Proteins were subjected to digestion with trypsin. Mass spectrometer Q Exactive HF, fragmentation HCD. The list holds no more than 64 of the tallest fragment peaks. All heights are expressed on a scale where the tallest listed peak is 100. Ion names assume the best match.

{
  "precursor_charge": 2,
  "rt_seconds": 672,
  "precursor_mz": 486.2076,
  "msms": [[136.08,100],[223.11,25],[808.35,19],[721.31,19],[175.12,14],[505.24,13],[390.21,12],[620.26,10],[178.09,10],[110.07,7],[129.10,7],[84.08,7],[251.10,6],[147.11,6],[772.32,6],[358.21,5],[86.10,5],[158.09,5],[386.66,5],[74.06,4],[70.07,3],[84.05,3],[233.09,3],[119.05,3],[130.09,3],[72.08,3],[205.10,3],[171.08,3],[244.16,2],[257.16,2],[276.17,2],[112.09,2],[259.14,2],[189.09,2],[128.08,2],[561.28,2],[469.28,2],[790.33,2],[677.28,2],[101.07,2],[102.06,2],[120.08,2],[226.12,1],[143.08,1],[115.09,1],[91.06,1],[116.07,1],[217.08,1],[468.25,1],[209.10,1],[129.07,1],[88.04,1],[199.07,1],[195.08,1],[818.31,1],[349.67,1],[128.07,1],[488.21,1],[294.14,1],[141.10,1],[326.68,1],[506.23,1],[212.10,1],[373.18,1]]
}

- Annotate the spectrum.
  {"175.12": "y1 +R", "276.17": "y2 +T", "390.21": "y3 +N", "505.24": "y4 +D", "620.26": "y5 +D", "721.31": "y6 +T", "808.35": "y7 +S", "251.10": "b2 +YS", "158.09": "y1-NH3", "259.14": "y2-NH3", "373.18": "y3-NH3", "488.21": "y4-NH3", "790.33": "y7-H2O", "233.09": "b2-H2O", "223.11": "a2", "171.08": "int(ST-H2O)", "189.09": "int(ST)", "199.07": "int(TD-H2O)", "217.08": "int(TD)", "74.06": "immonium T", "88.04": "immonium D", "112.09": "immonium R-NH3", "136.08": "immonium Y"}

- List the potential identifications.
  YSTDDNTR (confidence 99%)

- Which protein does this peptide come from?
  Peptidase_M13_N domain-containing protein (nep-17, O45569, Caenorhabditis elegans), residues 1096 to 1103.

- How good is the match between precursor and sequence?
  +1.5 ppm, based on a calculated m/z of 486.2069.

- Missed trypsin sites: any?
  No missed cleavages.

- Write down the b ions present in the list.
  b2.